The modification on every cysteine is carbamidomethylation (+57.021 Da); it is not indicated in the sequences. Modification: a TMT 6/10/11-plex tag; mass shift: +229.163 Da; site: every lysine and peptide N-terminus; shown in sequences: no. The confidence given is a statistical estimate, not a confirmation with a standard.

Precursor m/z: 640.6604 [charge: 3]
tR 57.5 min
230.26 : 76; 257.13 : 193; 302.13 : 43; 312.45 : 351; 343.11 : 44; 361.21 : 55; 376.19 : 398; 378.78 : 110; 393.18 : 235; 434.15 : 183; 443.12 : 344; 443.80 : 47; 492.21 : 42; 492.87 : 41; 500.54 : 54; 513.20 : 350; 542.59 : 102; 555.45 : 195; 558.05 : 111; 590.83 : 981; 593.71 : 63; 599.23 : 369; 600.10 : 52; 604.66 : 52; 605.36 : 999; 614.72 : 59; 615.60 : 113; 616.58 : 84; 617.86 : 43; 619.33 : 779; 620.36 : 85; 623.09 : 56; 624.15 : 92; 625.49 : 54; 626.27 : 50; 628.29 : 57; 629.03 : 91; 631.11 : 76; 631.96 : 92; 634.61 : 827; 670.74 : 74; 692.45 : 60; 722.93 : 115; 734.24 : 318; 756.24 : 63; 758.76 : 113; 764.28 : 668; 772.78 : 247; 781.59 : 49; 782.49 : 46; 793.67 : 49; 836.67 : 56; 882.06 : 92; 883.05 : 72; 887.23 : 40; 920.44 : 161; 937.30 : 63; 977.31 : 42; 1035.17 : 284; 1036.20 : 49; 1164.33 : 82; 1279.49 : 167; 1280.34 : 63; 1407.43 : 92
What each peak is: 634.61 (p-H2O+++), 764.28 (y10++), 376.19 (y1), 513.20 (y2), 443.12 (y5++), 734.24 (b4), 772.78 (b10++), 393.18 (b1), 257.13 (y2++), 434.15 (y5-H2O++), 1279.49 (b8), 920.44 (b5), 378.78 (y4++), 1407.43 (b9), 1164.33 (b7), 631.11 (b8-H2O++), 756.24 (y4), 1280.34 (b8 isotope), 593.71 (y7++), 500.54 (y6++)
Putative peptide: YPPFWDEDQHK [99%]
Modifications: only the fixed ones
Calculated monoisotopic mass: 1918.9619 Da
Precursor mass error: -1.3 ppm
Matched intensity: 42%
Backbone bonds with an ion: 8 of 10
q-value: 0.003
Precursor neutral mass: 1918.959 Da
Stretches of unproven order: P2-F4

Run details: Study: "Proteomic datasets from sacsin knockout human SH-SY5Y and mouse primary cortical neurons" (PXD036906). Sample from Mus musculus. Protein digestion was performed with trypsin. The data were collected using CID fragmentation. Fragments were measured at unit resolution, so match them within 0.5 m/z.